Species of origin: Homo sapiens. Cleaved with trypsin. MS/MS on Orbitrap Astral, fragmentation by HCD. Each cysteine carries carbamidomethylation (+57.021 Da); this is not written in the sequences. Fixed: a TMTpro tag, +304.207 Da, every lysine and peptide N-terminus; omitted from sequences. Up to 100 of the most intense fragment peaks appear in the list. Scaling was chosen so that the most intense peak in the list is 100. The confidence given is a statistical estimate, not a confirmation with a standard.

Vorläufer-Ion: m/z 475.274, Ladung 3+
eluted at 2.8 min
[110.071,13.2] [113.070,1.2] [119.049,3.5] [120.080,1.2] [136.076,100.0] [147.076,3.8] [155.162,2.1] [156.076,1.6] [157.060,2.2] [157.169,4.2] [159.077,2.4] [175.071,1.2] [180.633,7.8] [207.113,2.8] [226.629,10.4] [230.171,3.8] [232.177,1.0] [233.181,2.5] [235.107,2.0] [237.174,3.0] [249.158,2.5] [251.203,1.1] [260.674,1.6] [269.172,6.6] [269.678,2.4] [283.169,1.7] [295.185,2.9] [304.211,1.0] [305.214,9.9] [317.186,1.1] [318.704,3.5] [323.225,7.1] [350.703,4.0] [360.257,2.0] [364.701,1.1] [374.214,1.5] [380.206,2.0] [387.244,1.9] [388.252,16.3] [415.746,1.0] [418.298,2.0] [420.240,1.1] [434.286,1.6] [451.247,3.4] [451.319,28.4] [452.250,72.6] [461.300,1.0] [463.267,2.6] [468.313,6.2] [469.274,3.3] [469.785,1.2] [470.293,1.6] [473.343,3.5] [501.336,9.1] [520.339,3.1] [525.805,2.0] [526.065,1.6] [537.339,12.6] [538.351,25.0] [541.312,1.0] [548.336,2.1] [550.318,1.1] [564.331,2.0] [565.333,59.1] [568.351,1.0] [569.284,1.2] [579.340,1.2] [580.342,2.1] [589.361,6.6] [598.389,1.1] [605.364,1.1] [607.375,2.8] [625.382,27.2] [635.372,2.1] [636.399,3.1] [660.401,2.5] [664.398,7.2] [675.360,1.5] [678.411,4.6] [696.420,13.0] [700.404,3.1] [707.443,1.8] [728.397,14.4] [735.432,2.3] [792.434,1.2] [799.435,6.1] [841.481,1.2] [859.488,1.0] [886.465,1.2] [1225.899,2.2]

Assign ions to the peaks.
- 451.32: y1
- 538.35: y2
- 269.68: y2++
- 625.38: y3
- 696.42: y4
- 859.49: y5
- 452.25: b1
- 565.33: b2
- 728.40: b3
- 799.44: b4
- 886.47: b5
- 520.34: y2-H2O
- 260.67: y2-H2O++
- 607.38: y3-H2O
- 678.41: y4-H2O
- 501.34: b2-CH4SO
- 664.40: b3-CH4SO
- 735.43: b4-CH4SO
- 537.34: a2
- 700.40: a3
- 469.27: precursor-H2O+++
- 147.08: int(SS-CO)
- 157.06: int(SS-H2O)
- 159.08: int(AS)
- 175.07: int(SS)
- 207.11: int(YA-CO)
- 235.11: int(YA)
- 136.08: imm Y
- 305.21: cleaved tag

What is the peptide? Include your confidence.
M(+15.99)IYASSK
Match confidence: very strong

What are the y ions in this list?
y1, y2, y3, y4 and y5.

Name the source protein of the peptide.
Cofilin-1 (CFL1, P23528), residues 115 to 121 (other genes whose proteins hold it: 2).